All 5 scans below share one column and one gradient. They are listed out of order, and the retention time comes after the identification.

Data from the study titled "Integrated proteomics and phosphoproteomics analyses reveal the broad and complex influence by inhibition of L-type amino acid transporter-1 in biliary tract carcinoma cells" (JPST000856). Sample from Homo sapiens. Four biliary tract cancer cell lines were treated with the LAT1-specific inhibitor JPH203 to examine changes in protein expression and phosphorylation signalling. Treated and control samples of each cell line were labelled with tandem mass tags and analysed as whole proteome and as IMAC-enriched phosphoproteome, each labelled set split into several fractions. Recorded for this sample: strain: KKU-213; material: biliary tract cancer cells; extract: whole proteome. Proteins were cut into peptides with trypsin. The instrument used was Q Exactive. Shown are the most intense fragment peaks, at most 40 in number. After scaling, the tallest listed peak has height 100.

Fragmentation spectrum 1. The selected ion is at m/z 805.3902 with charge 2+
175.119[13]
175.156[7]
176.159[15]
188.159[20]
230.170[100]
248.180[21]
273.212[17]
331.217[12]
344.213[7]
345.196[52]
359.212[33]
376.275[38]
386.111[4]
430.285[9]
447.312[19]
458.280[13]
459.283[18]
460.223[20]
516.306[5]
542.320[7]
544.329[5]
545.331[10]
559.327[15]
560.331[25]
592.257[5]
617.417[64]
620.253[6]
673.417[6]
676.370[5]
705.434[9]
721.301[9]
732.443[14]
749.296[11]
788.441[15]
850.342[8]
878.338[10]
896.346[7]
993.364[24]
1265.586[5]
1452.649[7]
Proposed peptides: {"(+229.16)-N(+0.98)DC(+57.02)EEN(+0.98)GLAK(+229.16)": "99%"}
Explained peaks: 230.170 = whole tag | 345.196 = b(1) | 376.275 = y(1) | 430.285 = y(2)-17 | 447.312 = y(2) | 460.223 = b(2) | 592.257 = a(3) | 617.417 = y(4) | 620.253 = b(3) | 721.301 = a(4) | 732.443 = y(5) | 749.296 = b(4) | 850.342 = a(5) | 878.338 = b(5) | 993.364 = b(6) | 1265.586 = y(9)
RT (min): 60.9

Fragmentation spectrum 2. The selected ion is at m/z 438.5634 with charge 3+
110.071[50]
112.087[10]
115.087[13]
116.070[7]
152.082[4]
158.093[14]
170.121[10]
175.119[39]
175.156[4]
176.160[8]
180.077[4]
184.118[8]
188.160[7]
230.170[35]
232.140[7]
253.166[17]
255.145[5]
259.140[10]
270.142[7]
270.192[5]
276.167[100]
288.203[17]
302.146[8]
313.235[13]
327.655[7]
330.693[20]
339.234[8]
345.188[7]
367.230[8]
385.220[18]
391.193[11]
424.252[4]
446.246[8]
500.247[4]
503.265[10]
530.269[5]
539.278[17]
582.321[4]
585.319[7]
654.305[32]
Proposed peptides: {"(+229.16)-HGDDLRN(+0.98)TR": "99%"}
Explained peaks: 110.071 = immonium H | 112.087 = immonium R-17 | 158.093 = y(1)-17 | 175.119 = y(1) | 184.118 = b(1)^2 | 230.170 = whole tag | 259.140 = y(2)-17 | 270.142 = b(3)^2 | 270.192 = int LR | 276.167 = y(2) | 327.655 = b(4)^2 | 330.693 = y(5)^2 | 339.234 = a(1) | 367.230 = b(1) | 385.220 = int DLR | 391.193 = y(3) | 424.252 = b(2) | 500.247 = int DDLR | 530.269 = y(4)-17 | 539.278 = b(3) | 654.305 = b(4)
RT (min): 30.0

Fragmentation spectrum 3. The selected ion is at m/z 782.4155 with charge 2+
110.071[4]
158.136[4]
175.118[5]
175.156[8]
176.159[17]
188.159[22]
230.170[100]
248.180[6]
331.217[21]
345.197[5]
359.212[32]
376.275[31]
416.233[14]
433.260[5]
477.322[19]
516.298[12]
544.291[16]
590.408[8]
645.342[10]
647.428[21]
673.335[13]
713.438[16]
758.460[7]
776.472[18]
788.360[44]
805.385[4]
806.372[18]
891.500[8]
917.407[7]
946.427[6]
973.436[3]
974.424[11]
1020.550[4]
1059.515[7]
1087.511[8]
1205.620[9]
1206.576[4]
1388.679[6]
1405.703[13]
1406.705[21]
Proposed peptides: {"(+229.16)-EGQEDQ(+0.98)GLTK(+229.16)": "99%"}
Explained peaks: 230.170 = whole tag | 331.217 = a(1) | 359.212 = b(1) | 376.275 = y(1) | 416.233 = b(2) | 477.322 = y(2) | 516.298 = a(3) | 544.291 = b(3) | 590.408 = y(3) | 645.342 = a(4) | 647.428 = y(4) | 673.335 = b(4) | 758.460 = y(5)-18 | 776.472 = y(5) | 788.360 = b(5) | 891.500 = y(6) | 917.407 = b(6) | 946.427 = a(7) | 974.424 = b(7) | 1020.550 = y(7) | 1059.515 = a(8) | 1087.511 = b(8) | 1205.620 = y(9)
RT (min): 59.0

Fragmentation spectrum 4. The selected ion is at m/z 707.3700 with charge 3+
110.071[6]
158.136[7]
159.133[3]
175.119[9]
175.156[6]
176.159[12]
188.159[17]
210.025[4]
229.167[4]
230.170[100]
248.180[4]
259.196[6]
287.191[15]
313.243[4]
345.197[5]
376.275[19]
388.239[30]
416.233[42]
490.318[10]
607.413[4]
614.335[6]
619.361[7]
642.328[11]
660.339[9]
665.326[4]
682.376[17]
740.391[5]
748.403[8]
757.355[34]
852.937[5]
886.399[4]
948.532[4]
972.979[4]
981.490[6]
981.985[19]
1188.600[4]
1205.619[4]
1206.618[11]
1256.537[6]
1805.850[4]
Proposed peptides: {"(+229.16)-GEPEN(+0.98)EEK(+229.16)EENK(+229.16)": "99%"}
Explained peaks: 230.170 = whole tag | 259.196 = a(1) | 287.191 = b(1) | 376.275 = y(1) | 388.239 = a(2) | 416.233 = b(2) | 490.318 = y(2) | 614.335 = a(4) | 619.361 = y(3) | 642.328 = b(4) | 682.376 = y(7)^2 | 748.403 = y(4) | 757.355 = b(5) | 852.937 = y(10)^2 | 886.399 = b(6)
RT (min): 54.7

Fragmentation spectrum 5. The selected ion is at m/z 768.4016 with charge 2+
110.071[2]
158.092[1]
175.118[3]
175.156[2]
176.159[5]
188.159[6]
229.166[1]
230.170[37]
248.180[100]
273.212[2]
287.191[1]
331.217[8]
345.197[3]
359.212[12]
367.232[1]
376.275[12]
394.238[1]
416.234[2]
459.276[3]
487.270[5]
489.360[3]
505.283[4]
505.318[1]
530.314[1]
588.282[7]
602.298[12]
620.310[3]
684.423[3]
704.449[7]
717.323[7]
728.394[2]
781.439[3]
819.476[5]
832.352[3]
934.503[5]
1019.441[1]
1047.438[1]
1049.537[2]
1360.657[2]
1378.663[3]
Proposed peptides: {"(+229.16)-EQN(+0.98)N(+0.98)DSQLK(+229.16)": "99%"}
Explained peaks: 230.170 = whole tag | 331.217 = a(1) | 359.212 = b(1) | 376.275 = y(1) | 459.276 = a(2) | 487.270 = b(2) | 489.360 = y(2) | 602.298 = b(3) | 704.449 = y(4) | 717.323 = b(4) | 819.476 = y(5) | 832.352 = b(5) | 934.503 = y(6) | 1019.441 = a(7) | 1047.438 = b(7) | 1049.537 = y(7)
RT (min): 57.3